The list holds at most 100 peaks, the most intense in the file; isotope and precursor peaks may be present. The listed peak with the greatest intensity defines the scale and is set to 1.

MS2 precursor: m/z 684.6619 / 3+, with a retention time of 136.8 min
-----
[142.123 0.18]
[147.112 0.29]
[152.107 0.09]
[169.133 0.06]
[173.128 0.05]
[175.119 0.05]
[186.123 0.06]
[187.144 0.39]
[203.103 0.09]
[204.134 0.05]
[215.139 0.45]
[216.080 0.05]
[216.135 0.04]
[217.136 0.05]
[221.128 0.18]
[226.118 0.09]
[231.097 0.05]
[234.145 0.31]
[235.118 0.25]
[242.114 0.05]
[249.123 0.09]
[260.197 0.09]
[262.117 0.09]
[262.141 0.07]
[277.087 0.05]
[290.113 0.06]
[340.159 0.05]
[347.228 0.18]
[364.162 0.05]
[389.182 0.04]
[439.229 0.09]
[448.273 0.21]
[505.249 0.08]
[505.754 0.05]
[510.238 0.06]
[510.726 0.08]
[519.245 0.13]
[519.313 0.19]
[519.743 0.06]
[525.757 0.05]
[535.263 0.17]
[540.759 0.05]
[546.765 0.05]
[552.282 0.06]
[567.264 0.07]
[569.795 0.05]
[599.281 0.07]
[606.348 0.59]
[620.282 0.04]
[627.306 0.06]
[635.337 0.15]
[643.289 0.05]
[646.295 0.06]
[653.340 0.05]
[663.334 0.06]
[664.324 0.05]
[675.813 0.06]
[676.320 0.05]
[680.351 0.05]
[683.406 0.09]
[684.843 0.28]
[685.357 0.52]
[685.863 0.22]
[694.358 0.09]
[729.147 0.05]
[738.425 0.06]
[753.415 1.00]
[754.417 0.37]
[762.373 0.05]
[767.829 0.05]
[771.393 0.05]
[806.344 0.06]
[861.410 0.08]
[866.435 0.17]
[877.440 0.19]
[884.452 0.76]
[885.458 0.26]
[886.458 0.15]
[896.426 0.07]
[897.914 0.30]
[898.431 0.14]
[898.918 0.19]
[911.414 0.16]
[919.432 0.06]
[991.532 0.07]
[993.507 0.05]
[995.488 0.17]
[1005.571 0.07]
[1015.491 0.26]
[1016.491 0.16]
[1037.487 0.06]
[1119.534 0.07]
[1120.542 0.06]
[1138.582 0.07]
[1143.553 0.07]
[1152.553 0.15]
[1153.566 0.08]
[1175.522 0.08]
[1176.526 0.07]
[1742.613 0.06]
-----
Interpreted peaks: 147.112 y1 | 187.144 int. TL-CO | 215.139 int. TL | 216.135 y2-H2O | 234.145 y2 | 235.118 int. PH | 347.228 y3 | 364.162 int. PHE | 439.229 b7++ | 448.273 y4 | 510.238 b8-H2O++ | 510.726 b8-NH3++ | 519.245 b8++ | 519.313 y5 | 519.743 b8++ 13C | 606.348 y6 | 643.289 y11-H2O++ | 753.415 y7 | 754.417 y7 13C | 866.435 y8-H2O | 877.440 b7 | 884.452 y8 | 885.458 y8 13C | 886.458 y8 13C2 | 897.914 y15++ | 1015.491 y9 | 1016.491 y9 13C | 1037.487 b8 | 1175.522 y10 | 1176.526 y10 13C
Candidate peptides: {"(+43.01)-LTPHEKQC(+57.02)MMFSATLSK": "98%"}
Mods: carbamylation on the N-terminus and carbamidomethylation on C8 | Theoretical neutral mass: 2050.9638 Da | Matched intensity: 54% | Protein match: ATP-dependent RNA helicase DDX39A (DDX39A, O00148) | Residues: 216-232 | Neutral mass: 2050.964 Da | Order not shown by the fragments: L1-T2, P3-Q7

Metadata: organism=Homo sapiens. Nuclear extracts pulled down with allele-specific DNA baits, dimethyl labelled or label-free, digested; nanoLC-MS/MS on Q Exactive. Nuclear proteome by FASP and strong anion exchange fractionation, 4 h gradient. Recorded for this sample: strain: LoVo. The peptides come from proteins digested with trypsin. Fragmentation method: HCD.